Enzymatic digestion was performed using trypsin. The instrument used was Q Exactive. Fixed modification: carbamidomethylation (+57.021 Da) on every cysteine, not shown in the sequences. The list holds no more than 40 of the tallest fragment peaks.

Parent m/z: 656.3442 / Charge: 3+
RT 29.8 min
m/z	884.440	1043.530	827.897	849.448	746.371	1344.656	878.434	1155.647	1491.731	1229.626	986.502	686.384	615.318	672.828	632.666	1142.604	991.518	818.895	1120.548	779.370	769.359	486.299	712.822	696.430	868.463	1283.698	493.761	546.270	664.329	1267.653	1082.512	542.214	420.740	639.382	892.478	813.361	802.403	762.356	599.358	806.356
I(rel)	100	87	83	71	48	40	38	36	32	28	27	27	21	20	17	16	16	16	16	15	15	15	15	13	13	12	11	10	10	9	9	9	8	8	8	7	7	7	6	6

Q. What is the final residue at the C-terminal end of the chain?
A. Leucine or isoleucine [L/I].

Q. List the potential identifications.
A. AKLYFDSVGHYSRPDVL
Probability correct: 99%

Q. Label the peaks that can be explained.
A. y15^2+ at 884.440, y9 at 1043.530, y14^2+ at 827.897, y7 at 849.448, y13^2+ at 746.371, y12 at 1344.656, y13 at 1491.731, y11 at 1229.626, y8 at 986.502, y6 at 686.384, y11^2+ at 615.318, y12^2+ at 672.828, y10 at 1142.604, y14-18^2+ at 818.895, y8^2+ at 493.761, y12-17^2+ at 664.329, b14-18^2+ at 802.403, y5 at 599.358